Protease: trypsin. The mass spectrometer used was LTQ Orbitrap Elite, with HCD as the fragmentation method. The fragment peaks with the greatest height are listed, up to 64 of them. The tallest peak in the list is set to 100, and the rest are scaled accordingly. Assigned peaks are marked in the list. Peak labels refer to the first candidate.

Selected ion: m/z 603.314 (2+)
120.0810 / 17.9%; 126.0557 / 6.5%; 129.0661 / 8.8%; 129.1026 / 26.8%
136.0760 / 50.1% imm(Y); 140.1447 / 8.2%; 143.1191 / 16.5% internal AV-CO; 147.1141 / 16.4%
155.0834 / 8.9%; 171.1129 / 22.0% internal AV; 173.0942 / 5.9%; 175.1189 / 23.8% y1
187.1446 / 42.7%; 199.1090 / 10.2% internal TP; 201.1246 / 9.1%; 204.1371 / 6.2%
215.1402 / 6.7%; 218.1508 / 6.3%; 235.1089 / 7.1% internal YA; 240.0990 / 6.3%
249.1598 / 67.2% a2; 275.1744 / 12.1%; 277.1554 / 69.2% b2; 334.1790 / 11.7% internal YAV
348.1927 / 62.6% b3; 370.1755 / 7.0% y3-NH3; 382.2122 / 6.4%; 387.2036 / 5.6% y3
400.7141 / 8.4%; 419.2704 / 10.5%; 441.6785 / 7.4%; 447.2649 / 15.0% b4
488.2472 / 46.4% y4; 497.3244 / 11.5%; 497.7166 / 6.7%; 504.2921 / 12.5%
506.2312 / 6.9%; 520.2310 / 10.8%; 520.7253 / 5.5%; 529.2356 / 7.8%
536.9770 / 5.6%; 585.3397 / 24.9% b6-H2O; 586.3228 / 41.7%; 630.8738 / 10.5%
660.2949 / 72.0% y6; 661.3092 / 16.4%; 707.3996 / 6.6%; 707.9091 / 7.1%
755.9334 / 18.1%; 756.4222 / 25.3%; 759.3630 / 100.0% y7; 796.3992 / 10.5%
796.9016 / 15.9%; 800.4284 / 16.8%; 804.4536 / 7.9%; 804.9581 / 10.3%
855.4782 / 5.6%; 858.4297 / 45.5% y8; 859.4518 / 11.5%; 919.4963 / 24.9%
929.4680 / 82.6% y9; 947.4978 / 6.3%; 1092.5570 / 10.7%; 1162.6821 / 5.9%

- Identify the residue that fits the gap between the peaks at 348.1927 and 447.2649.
  It works out to 99.0722, which fits valine (V) (residue mass 99.0684).

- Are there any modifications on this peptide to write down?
  Nope.

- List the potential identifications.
  LYAVVGDTPDR
How sure: high, 99%